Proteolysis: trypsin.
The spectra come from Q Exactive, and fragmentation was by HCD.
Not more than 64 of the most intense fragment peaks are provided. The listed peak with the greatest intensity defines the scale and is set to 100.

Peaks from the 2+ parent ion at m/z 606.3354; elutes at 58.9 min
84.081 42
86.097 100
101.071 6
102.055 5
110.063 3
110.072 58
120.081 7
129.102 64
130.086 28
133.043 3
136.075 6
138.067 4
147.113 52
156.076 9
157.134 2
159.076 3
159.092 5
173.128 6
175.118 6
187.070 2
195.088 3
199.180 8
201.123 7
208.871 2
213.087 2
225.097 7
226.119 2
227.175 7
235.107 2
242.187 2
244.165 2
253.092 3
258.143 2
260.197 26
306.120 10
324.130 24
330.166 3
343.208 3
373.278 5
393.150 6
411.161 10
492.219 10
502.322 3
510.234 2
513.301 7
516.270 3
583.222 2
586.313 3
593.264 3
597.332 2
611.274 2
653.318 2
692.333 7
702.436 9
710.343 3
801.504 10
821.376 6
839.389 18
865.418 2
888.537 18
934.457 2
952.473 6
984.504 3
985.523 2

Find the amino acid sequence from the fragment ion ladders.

Taking the precursor at m/z 606.3354 with its charge of 2+, we get a neutral mass of 1210.656 Da.

Take water plus a proton (19.018) as the start and read the y series from the C-terminus:
y1 147.113: +128.095 = K
y2 260.197: +113.084 = L/I
y3 373.278: +113.081 = L/I
y4 502.322: +129.044 = E
y6 702.436: +200.114 = maybe L/I + S, or T + V; order not shown
y7 801.504: +99.068 = V
y8 888.537: +87.033 = S
Step from the last y ion to MH+: 323.13 = maybe H + W; order not shown

b ladder from the N-terminus, baseline proton = 1.007:
b? 187.070: +186.063 = maybe W, or A + D, or E + G; order not shown
b? 324.130: +137.060 = H
b? 411.161: +87.031 = S
b? 510.234: +99.073 = V
b? 611.274: +101.040 = T
b? 710.343: +99.069 = V
b? 839.389: +129.046 = E
b? 952.473: +113.084 = L/I
Step from the last b ion to MH+ less water: 241.18 = maybe K + L/I; order not shown

Sequence with mass gaps: <186.063>HSVTVELLK. Leu and Ile weigh the same, so both are written L.

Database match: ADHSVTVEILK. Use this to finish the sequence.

186.063: AD, 186.064 by calculation
Peptide mass: 1210.656 Da (calculated).

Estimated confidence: near certain, 99%
Labelled peaks: [(147.113, "y1+"), (260.197, "y2+"), (373.278, "y3+"), (502.322, "y4+"), (702.436, "y6+"), (801.504, "y7+"), (888.537, "y8+"), (513.301, "y9++"), (187.070, "b2+"), (324.130, "b3+"), (411.161, "b4+"), (510.234, "b5+"), (611.274, "b6+"), (710.343, "b7+"), (839.389, "b8+"), (952.473, "b9+"), (129.102, "y1-H2O+"), (130.086, "y1-NH3+"), (242.187, "y2-H2O+"), (343.208, "y6-NH3++"), (306.120, "b3-H2O+"), (393.150, "b4-H2O+"), (492.219, "b5-H2O+"), (593.264, "b6-H2O+"), (692.333, "b7-H2O+"), (821.376, "b8-H2O+"), (934.457, "b9-H2O+"), (159.076, "a2+"), (597.332, "parent-H2O++"), (173.128, "int. VT-CO"), (199.180, "int. IL-CO"), (201.123, "int. VT"), (225.097, "int. HS"), (227.175, "int. IL"), (253.092, "int. DH"), (330.166, "int. TVE"), (84.081, "imm K-NH3"), (86.097, "imm L/I"), (102.055, "imm E"), (110.072, "imm H")]